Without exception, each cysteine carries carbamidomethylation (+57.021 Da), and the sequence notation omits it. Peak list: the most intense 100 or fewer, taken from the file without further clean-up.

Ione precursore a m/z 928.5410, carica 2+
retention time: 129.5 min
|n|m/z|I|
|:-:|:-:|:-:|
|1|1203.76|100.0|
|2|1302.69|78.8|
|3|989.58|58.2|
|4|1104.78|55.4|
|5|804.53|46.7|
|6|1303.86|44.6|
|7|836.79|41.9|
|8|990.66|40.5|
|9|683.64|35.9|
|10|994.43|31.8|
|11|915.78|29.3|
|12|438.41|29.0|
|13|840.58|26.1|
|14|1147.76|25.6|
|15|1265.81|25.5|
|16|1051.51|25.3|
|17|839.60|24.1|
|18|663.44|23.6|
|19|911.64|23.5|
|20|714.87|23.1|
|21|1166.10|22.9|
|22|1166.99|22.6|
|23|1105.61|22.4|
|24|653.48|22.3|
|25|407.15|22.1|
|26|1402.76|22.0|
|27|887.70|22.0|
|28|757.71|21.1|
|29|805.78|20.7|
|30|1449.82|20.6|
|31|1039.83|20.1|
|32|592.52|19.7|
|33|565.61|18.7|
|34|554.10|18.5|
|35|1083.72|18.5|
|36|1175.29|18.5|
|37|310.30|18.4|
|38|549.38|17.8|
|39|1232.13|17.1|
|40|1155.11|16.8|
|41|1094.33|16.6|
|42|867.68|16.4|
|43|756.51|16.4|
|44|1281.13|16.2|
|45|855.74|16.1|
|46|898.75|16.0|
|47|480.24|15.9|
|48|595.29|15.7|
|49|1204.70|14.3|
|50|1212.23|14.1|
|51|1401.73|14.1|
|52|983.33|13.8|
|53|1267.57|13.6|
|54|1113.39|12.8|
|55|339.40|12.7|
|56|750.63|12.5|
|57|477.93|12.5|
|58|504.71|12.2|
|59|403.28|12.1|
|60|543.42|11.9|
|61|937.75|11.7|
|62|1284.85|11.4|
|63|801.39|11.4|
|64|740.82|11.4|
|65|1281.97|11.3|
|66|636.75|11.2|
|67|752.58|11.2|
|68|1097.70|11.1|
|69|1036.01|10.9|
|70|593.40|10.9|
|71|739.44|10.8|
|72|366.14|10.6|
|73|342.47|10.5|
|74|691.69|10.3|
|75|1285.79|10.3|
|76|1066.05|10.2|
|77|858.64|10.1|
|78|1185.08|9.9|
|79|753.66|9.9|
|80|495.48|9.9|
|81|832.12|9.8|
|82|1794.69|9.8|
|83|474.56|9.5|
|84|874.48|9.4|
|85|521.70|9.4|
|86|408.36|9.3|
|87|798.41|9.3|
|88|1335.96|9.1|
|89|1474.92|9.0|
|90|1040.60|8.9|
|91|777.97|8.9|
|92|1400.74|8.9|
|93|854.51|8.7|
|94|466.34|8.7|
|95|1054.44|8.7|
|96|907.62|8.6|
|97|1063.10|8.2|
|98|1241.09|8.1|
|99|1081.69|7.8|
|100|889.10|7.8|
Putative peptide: ALAAQVVVDGKLVANPYK [confident, 99%]
Modified residues: none; Explained intensity: 40%; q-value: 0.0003; Precursor neutral mass: 1855.067 Da; Stretches of unproven order: A1-L2, A3-Q5, G10-K11, L12-V13, Y17-K18
Fragment ions: y11 (1203.76); y12 (1302.69); y9 (989.58); y10 (1104.78); y7 (804.53); y12 iso1 (1303.86); y16(2+) (836.79); y9 iso1 (990.66); b5-NH3 (438.41); b12-H2O (1147.76); y10 iso1 (1105.61); b7 (653.48); y3 (407.15); b15 (1449.82); y5 (592.52); y2 (310.30); b9 (867.68); y11 iso1 (1204.70); y13 (1401.73); y12-H2O (1284.85); b8 (752.58); y12-H2O iso1 (1285.79); y9(2+) (495.48); b14 (1335.96); b10-NH3 (907.62)

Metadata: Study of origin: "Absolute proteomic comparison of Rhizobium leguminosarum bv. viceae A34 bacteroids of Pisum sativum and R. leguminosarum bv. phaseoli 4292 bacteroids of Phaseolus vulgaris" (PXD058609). Experimental condition: material: root nodule bacteroids. Cleaved with trypsin. Mass spectrometer: LTQ Orbitrap. Fragmentation method: CID. MS2 resolution: low (0.5 m/z tolerance).